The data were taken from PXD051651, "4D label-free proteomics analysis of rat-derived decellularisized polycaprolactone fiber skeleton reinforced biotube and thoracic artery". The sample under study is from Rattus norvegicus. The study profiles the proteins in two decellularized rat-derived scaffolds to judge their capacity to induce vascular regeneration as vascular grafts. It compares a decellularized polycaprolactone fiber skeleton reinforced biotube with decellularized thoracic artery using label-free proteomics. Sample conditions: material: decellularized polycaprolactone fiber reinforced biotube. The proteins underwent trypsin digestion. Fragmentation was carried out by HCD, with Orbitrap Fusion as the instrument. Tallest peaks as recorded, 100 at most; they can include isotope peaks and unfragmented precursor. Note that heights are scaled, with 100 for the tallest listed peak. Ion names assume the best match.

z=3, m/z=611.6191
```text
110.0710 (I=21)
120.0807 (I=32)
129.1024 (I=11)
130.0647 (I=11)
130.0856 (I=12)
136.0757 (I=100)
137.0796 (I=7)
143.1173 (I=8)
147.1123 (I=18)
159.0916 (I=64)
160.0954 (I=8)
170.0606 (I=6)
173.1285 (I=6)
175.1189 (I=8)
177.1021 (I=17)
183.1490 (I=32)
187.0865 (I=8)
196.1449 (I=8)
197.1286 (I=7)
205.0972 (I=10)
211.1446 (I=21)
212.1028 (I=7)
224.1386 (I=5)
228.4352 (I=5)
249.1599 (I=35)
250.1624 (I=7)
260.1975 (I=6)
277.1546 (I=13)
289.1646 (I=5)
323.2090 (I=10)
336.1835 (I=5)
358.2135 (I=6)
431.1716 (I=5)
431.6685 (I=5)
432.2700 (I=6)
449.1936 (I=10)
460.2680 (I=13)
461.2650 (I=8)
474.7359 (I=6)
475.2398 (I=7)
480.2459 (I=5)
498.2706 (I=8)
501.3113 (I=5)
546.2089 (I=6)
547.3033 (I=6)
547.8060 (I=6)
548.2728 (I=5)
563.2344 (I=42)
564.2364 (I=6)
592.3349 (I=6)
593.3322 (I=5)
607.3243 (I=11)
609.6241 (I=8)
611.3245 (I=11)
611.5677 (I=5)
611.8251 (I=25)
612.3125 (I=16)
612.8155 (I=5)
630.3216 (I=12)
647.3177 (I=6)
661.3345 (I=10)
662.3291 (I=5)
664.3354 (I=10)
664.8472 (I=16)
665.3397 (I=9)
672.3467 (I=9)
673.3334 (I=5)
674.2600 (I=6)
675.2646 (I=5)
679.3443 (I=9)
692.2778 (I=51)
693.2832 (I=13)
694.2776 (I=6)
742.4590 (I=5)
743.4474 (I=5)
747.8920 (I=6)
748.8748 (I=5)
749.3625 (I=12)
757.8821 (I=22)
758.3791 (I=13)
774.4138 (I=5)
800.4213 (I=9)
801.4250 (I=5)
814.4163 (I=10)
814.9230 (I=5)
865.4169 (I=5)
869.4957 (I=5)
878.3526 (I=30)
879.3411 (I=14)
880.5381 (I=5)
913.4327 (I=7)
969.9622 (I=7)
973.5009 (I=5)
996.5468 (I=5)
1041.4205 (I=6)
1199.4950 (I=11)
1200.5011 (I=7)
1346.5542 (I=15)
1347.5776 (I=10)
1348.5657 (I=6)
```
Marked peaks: [(175.1189, "y1"), (289.1646, "y2"), (449.1936, "y3"), (563.2344, "y4"), (692.2778, "y5"), (878.3526, "y6"), (1041.4205, "y7"), (1199.4950, "y9"), (1346.5542, "y10"), (277.1546, "b2"), (546.2089, "y4-NH3"), (674.2600, "y5-H2O"), (431.1716, "y6-NH3^2+"), (774.4138, "b7-H2O"), (249.1599, "a2"), (177.1021, "internal-FG-CO"), (183.1490, "internal-PI-CO"), (205.0972, "internal-FG"), (211.1446, "internal-PI"), (358.2135, "internal-PIF"), (679.3443, "internal-PIFGTY"), (120.0807, "immonium F"), (136.0757, "immonium Y"), (159.0916, "immonium W"), (137.0796, "immonium Y isotope"), (160.0954, "immonium W isotope"), (250.1624, "a2 isotope"), (564.2364, "y4 isotope"), (675.2646, "y5-H2O isotope"), (693.2832, "y5 isotope"), (1200.5011, "y9 isotope")]
Proposed peptide: IYPIFGTYWENC(cam)NR, 99%
Elemental formula: C85H117N21O23S | Theoretical neutral mass: 1831.8352 Da | Precursor mass error: +0.2 ppm | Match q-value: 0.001 | Source protein: Tubulointerstitial nephritis antigen-like (Tinagl1, Q9EQT5) | Position in protein: 110-123 | Organism: Rattus norvegicus | Residues the ladder does not order: I1-Y2, P3-I4, G6-T7